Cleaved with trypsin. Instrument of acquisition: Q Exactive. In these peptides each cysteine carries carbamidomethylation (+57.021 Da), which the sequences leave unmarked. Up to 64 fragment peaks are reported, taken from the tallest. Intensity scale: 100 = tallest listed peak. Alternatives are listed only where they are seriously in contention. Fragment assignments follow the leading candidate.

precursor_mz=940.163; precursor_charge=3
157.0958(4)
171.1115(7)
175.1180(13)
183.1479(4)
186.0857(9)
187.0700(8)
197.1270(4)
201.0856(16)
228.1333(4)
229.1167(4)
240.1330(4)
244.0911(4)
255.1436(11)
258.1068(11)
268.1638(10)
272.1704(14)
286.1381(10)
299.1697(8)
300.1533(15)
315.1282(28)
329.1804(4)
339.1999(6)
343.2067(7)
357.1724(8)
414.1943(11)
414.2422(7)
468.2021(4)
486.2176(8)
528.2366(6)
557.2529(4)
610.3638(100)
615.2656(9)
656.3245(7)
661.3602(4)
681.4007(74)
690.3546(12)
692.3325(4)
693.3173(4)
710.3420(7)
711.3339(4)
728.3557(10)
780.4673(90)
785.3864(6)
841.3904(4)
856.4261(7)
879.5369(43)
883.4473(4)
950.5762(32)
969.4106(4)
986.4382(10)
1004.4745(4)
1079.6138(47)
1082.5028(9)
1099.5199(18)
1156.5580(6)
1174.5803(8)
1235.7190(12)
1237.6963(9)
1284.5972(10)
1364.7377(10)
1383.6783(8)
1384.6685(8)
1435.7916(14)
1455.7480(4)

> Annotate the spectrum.
y1+ +R (175.1180), y2+ +P (272.1704), y3+ +A (343.2067), y4+ +A (414.2422), y6+ +PV (610.3638), y7+ +A (681.4007), y8+ +V (780.4673), y9+ +V (879.5369), y10+ +A (950.5762), y11+ +E (1079.6138), y14+ +EGV (1364.7377), y15+ +A (1435.7916), b2+ +AD (187.0700), b3+ +Q (315.1282), b4+ +V (414.1943), b5+ +N (528.2366), b6+ +S (615.2656), b7+ +L (728.3557), b9+ +EE (986.4382), b10+ +L (1099.5199), b12+ +GQ (1284.5972), b13+ +V (1383.6783), y2-NH3+ (255.1436), b7-H2O+ (710.3420), b7-NH3+ (711.3339), b9-NH3+ (969.4106), b10-NH3+ (1082.5028), int GV (157.0958), int LG (171.1115), int GQ (186.0857), int PV (197.1270), int AE (201.0856), int QV (228.1333), int VE (229.1167), int AAP (240.1330), int DQ (244.0911), int AEG (258.1068), int VAP (268.1638), int EGV (286.1381), int LGQ (299.1697), int ELG (300.1533), int APVA (339.1999), int VAEG (357.1724)

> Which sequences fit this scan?
ADQVNSLEELGQVAEGVEAVVAPVAAPR
Confidence in the match: 0.90

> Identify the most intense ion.
At m/z 610.3638 the ion is y6+, which denotes the last 6 residues (PVAAPR), charge 1+.